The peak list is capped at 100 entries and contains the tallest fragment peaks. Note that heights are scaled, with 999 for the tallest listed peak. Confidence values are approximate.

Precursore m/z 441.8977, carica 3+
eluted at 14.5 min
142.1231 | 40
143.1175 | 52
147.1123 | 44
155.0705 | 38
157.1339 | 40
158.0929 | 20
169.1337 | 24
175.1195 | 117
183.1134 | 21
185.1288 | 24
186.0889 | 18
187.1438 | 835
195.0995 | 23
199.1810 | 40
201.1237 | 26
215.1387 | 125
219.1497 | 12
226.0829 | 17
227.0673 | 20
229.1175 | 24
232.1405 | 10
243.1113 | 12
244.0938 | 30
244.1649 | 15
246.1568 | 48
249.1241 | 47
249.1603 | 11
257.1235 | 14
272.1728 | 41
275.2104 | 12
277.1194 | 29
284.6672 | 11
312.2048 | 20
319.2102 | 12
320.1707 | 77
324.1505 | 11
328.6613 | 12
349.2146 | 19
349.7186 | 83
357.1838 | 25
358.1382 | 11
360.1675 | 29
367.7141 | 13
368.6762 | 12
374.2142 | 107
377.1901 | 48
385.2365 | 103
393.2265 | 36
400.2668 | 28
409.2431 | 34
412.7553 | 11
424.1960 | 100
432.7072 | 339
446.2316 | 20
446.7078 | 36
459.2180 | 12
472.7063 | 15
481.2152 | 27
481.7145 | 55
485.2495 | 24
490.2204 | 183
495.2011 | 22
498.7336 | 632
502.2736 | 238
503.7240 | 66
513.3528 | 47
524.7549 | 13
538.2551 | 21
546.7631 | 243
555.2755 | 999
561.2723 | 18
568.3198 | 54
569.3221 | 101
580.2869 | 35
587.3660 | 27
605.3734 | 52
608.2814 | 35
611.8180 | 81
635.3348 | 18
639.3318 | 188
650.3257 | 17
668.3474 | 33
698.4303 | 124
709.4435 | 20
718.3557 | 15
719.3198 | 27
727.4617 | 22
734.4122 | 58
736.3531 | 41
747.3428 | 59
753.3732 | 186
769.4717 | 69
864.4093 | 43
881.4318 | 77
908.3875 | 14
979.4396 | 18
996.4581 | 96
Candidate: TLIDQNHQQAR [0.99]
Formula: C54H90N20O19
Calculated mass: 1322.6691 Da
Fragment annotation: 158.0929 is y1-NH3; 175.1195 is y1; 187.1438 is a2; 201.1237 is internal ID-CO; 215.1387 is b2; 229.1175 is internal ID; 244.0938 is internal DQ; 246.1568 is y2; 257.1235 is internal QQ; 320.1707 is y5++; 357.1838 is y3-NH3; 358.1382 is internal DQN; 368.6762 is y6-NH3++; 374.2142 is y3; 377.1901 is y6++; 432.7072 is y7-NH3++; 485.2495 is y4-NH3; 490.2204 is y8-NH3++; 498.7336 is y8++; 502.2736 is y4; 546.7631 is y9-NH3++; 555.2755 is y9++; 611.8180 is y10++; 639.3318 is y5; 736.3531 is y6-NH3; 753.3732 is y6; 864.4093 is y7-NH3; 881.4318 is y7; 979.4396 is y8-NH3; 996.4581 is y8

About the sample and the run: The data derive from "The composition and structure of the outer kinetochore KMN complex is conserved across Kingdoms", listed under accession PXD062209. Species: Arabidopsis thaliana. Affinity purification coupled to mass spectrometry in Arabidopsis cell suspension cultures was used to define the composition of the outer kinetochore KMN complex in plants. DSN1, CSM1 (N- and C-terminal GSrhino fusions) and KNL1 (N-terminal fusion) served as baits, each purified in triplicate. Interactors were filtered against a large control AP-MS dataset of non-related baits. Sample conditions: material: cell suspension culture; extract: GSrhino affinity purification, on-bead digest. Digestion enzyme: trypsin. Acquisition instrument: Q Exactive.